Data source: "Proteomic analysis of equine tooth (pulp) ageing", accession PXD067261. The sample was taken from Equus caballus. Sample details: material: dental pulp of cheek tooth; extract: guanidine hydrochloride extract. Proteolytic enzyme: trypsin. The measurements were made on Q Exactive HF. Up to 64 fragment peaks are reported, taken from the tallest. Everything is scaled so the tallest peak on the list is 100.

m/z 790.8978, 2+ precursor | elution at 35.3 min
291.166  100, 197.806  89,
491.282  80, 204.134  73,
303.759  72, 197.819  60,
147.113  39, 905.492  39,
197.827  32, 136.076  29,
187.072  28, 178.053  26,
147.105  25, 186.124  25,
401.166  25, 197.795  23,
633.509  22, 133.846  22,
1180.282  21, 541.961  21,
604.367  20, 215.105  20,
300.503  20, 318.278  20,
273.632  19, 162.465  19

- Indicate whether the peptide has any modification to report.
  Yes, the peptide bears oxidation on M5.

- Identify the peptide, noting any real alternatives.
  ADVDM[Oxidation]KDSVISLSGK
Confidence in the match: confident

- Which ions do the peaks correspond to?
  y1 147.113
y2 204.134
y3 291.166
y5 491.282
y6 604.367
y9 905.492
b2 187.072
b4 401.166
y2-H2O 186.124
int DV 215.105